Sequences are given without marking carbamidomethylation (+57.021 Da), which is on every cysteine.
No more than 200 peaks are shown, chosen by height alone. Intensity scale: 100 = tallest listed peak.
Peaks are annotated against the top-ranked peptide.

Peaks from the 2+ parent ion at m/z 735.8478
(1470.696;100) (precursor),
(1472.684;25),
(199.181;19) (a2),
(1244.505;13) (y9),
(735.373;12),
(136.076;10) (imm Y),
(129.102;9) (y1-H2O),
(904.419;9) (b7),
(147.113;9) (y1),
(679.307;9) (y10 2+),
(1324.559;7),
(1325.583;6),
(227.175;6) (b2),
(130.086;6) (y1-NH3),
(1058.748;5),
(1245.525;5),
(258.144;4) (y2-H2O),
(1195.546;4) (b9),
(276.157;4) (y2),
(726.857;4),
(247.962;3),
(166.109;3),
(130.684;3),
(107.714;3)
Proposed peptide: ILNEM[Dioxidation]RDQYEK
ID confidence: 0.85
Other candidates: other, 0.15
Mods: dioxidation on M5 | Formula: C61H99N17O23S | Monoisotopic mass: 1469.6820 Da | Intensity explained: 73% | Bond coverage: 5 of 10 | Precursor neutral mass: 1469.681 Da

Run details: Organism of origin: Arabidopsis thaliana. The sample: material: seedlings; time: 14 days; extract: anti-GFP co-immunoprecipitate. Proteolytic enzyme: trypsin. Spectrometer: Q Exactive. Peaks come from MaxQuant's processed lists, in which most multiply charged fragments are given as 1+.